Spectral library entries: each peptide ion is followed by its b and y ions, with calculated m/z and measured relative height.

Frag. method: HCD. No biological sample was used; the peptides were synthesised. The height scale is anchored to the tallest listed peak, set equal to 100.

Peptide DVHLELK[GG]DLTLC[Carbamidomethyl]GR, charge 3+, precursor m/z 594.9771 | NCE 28
175.1190	2	y1
215.1026	3	b2
232.1404	6	y2
253.1312	4	y4^2
303.6550	3	y5^2
352.1616	22	b3
360.1971	7	y6^2
392.1711	32	y3
465.2456	11	b4
475.2587	11	b7^2
505.2551	62	y4
532.7722	14	b8^2
538.7795	11	y8^2
589.3142	33	b9^2
606.3028	100	y5
639.8381	9	b10^2
659.8428	3	y10^2
707.3723	33	b6
716.3848	8	y11^2
719.3868	42	y6
776.3954	2	b12^2
784.9143	11	y12^2
834.4138	57	y7
949.5101	7	b7
1064.5371	11	b8
1076.5518	3	y8

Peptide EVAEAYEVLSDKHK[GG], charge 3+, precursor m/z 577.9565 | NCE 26
229.1183	10	b2
261.1557	6	y1
300.1554	2	b3
364.6879	2	y5^2
398.2146	4	y2
421.2299	3	y6^2
470.7642	6	y7^2
535.2855	14	y8^2
616.8171	42	y9^2
641.3365	5	y4
652.3357	100	y10^2
663.2985	3	b6
716.8570	52	y11^2
728.3686	18	y5
752.3755	100	y12^2
792.3410	1	b7
801.9097	4	y13^2
841.4526	16	y6
940.5211	10	y7
1069.5636	5	y8

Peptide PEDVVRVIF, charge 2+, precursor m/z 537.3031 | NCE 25
166.0863	30	y1
227.1026	59	b2
279.1703	11	y2
342.1296	28	b3
348.6874	9	b6^2
378.2387	1	y3
398.2216	48	b7^2
441.1980	18	b4
454.7636	100	b8^2
534.3398	17	y4
540.2664	5	b5
633.4083	31	y5
696.3675	5	b6
732.4767	17	y6
795.4359	25	b7
847.5036	84	y7
908.5200	17	b8
976.5462	39	y8

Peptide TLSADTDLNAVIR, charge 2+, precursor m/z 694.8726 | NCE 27
175.1190	8	y1
215.1390	48	b2
288.2030	7	y2
302.1711	14	b3
373.2082	2	b4
387.2714	5	y3
458.3085	6	y4
488.2351	5	b5
508.7722	2	y9^2
572.3515	17	y5
587.8068	7	y11^2
589.2828	1	b6
644.3488	3	y12^2
685.4355	16	y6
704.3098	1	b7
800.4625	26	y7
901.5101	36	y8
1002.4738	1	b10
1016.5371	48	y9
1087.5742	29	y10
1174.6062	100	y11

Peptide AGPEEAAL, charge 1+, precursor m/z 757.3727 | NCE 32
203.1390	10	y2
226.1186	35	b3
355.1612	78	b4
403.2187	7	y4
484.2038	79	b5
555.2409	100	b6
626.2780	62	b7
629.3141	48	y6

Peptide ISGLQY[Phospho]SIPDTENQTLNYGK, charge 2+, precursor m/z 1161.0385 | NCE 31
201.1234	1	b2
204.1343	5	y2
258.1448	7	b3
367.1976	8	y3
371.2289	2	b4
481.2405	11	y4
499.2875	5	b5
594.3246	7	y5
690.3255	2	y12^2
695.3723	8	y6
742.3171	9	b6
823.4308	4	y7
829.3492	11	b7
937.4738	8	y8
942.4332	8	b8
1066.5164	3	y9
1167.5641	9	y10
1282.5909	4	y11
1379.6438	100	y12
1492.7278	6	y13
1579.7599	8	y14